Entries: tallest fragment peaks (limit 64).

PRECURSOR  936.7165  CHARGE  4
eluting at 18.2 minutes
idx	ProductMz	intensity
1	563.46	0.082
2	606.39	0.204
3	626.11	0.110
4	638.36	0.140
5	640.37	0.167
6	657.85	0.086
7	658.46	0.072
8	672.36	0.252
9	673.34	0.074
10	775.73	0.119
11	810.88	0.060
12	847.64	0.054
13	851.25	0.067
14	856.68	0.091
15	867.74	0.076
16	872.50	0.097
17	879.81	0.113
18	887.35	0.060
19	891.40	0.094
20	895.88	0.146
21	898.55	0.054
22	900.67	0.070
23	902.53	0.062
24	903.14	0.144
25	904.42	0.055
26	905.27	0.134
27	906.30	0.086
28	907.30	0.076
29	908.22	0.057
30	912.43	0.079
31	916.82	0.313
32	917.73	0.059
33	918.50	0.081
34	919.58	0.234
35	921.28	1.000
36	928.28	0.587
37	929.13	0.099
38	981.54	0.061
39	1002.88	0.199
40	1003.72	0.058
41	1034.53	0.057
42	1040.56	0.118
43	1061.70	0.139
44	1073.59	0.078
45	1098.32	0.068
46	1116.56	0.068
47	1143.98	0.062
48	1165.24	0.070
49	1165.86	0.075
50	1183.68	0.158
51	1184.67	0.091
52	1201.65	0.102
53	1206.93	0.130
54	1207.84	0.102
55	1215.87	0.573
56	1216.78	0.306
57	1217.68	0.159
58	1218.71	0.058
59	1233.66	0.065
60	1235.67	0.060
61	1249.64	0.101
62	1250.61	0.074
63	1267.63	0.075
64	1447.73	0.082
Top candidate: HNM(ox)KVLPGM(ox)HHPIQMKPADSEKNNAVEDRKLF
Certainty: 0.65
Runners-up: HNM(ox)KVLPGMHHPIQM(ox)KPADSEKNNAVEDRKLF - 0.10; HNMKVLPGM(ox)HHPIQM(ox)KPADSEKNNAVEDRKLF - 0.05
Observed mass: 3742.837 Da
Matched peaks for the first candidate: y4 at 563.46; y13^2 at 775.73; y16^2 at 916.82; y21^2 at 1215.87; y22^3 at 856.68; y26^3 at 1002.88; b11^2 at 657.85; b16^3 at 638.36; b19^2 at 1098.32; b9 or b18^2 at 1040.56

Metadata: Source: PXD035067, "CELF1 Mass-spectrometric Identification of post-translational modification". Sample origin: Homo sapiens. The study asks how phosphorylation controls the stability of the RNA-binding protein CELF1 during epithelial-to-mesenchymal transition of breast epithelial cells. GFP-tagged CELF1 was expressed in MCF-10A cells treated with TGF-beta and the proteasome inhibitor MG-132, pulled down with GFP-trap, gel-purified and digested separately with trypsin or chymotrypsin to map post-translational modification sites. GFP-trap immunoprecipitation of GFP-CELF1, SDS-PAGE gel excision (50-120 kDa), trypsin or chymotrypsin digestion; nano-LC C18 45 min gradient, Orbitrap Fusion Lumos DDA top 30, CID ion trap MS/MS; Mascot search with phospho and GlyGly modifications. Experimental condition: strain: MCF-10A; material: cells, GFP-CELF1 immunoprecipitate gel band; genotype: overexpression of GFP-tagged wild-type CELF1; extract: chymotrypsin digest. Digest: chymotrypsin. Mass spectrometer Orbitrap Fusion Lumos, fragmentation CID. Expect fragment mass errors of up to 0.5 m/z.